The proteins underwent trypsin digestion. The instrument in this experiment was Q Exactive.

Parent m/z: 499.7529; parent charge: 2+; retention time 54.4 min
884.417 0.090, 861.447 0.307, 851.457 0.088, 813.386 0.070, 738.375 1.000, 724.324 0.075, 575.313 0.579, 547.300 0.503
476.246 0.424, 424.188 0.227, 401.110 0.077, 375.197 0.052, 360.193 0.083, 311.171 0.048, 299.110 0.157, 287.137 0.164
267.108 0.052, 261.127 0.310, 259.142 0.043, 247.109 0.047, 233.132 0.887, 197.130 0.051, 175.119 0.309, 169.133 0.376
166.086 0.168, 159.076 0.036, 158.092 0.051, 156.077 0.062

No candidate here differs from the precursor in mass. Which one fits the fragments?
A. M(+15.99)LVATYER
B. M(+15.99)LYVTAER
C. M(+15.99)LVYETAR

B fits best.

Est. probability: 99%
Annotated peaks:
  738.38 y6+
  233.13 a2+
  575.31 y5+
  476.25 y4+
  261.13 b2+
  175.12 y1+
  424.19 b3+
  287.14 y2-NH3+
  851.46 y7+
  360.19 b3-CH4SO+
  375.20 y3+
  158.09 y1-NH3+
  197.13 b2-CH4SO+